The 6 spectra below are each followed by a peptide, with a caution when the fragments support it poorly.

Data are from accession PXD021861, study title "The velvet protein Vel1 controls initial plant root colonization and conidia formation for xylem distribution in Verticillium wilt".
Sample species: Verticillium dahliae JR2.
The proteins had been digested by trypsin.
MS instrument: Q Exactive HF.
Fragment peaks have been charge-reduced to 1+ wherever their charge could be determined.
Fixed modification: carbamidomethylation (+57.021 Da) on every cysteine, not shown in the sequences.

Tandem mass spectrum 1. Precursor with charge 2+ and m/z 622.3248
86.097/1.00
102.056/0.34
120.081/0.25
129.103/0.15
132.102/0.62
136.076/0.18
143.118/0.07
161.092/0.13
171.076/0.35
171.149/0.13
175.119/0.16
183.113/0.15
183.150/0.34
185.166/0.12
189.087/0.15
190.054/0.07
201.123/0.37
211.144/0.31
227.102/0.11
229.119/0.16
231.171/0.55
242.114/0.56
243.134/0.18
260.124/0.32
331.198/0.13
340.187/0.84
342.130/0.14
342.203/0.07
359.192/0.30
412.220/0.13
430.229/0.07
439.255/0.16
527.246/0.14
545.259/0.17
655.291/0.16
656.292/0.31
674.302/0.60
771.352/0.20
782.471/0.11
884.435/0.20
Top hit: not identified
Observed mass: 1242.635 Da

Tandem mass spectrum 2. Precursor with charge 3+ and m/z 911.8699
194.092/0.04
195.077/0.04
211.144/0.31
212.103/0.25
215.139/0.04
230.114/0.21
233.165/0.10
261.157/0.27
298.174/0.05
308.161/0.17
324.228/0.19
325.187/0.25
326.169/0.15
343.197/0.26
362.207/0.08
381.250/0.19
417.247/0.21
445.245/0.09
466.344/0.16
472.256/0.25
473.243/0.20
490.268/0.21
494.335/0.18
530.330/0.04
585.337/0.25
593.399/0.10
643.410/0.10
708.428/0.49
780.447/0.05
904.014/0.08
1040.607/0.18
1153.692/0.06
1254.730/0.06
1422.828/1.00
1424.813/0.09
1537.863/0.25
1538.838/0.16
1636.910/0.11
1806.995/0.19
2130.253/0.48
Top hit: no peptide assigned
Observed mass: 2732.588 Da

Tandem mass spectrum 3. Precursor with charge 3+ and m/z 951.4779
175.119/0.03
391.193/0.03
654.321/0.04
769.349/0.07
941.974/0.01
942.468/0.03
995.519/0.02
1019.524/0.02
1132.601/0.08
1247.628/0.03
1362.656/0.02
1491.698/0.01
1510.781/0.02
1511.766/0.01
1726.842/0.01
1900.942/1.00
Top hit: unidentified
Observed mass: 2851.412 Da

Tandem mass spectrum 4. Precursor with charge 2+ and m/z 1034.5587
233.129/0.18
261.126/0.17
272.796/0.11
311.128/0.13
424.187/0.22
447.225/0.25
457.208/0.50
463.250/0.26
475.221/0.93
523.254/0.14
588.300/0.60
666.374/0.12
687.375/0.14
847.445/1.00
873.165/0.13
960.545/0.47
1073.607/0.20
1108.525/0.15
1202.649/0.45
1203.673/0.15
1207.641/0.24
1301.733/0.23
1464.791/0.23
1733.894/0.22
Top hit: no reliable match
Observed mass: 2067.103 Da

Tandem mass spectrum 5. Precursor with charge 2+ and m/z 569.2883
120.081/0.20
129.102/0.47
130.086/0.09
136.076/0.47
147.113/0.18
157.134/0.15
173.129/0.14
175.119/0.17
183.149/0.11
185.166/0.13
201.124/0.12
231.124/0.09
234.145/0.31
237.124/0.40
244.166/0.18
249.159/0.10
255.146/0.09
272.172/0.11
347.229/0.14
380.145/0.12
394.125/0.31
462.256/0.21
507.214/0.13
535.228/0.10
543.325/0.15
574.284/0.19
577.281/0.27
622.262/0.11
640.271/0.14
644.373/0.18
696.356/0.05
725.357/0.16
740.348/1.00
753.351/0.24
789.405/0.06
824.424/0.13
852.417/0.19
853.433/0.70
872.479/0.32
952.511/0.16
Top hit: no confident match
Observed mass: 1136.562 Da

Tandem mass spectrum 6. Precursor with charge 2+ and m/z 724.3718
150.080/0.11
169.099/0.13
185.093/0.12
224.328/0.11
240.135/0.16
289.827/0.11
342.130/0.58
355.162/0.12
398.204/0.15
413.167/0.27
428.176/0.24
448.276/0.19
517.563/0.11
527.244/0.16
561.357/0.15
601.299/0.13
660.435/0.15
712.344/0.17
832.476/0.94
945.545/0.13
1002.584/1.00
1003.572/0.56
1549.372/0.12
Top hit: unknown
Observed mass: 1446.729 Da